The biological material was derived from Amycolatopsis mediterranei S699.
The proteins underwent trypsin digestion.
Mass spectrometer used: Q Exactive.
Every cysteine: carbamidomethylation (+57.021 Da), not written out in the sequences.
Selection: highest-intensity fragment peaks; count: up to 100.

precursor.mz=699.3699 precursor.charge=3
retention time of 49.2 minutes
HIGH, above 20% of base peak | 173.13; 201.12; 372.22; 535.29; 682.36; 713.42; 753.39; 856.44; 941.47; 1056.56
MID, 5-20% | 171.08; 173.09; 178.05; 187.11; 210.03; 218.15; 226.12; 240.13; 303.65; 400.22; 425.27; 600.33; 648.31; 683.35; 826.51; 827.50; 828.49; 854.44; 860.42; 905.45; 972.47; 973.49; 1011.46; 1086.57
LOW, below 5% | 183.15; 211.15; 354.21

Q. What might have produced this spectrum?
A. TVGDKVILDDVSTAFYPGAK (confident)

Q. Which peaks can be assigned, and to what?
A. 173.09: int. TA; 173.13: a2; 187.11: int. VS; 201.12: b2; 218.15: y2; 226.12: int. PGA; 240.13: b3-H2O; 354.21: y4-H2O; 372.22: y4; 400.22: int. VGDK; 535.29: y5; 600.33: b6; 682.36: y6; 713.42: b7; 753.39: y7; 854.44: y8; 941.47: y9; 1056.56: b10

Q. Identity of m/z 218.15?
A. For m/z 218.15, the assignment is y2: the last 2 residues (AK), charge 1+.

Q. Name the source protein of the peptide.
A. Energy-dependent translational throttle protein EttA (ettA, A0A9R0P399), residues 14 to 33.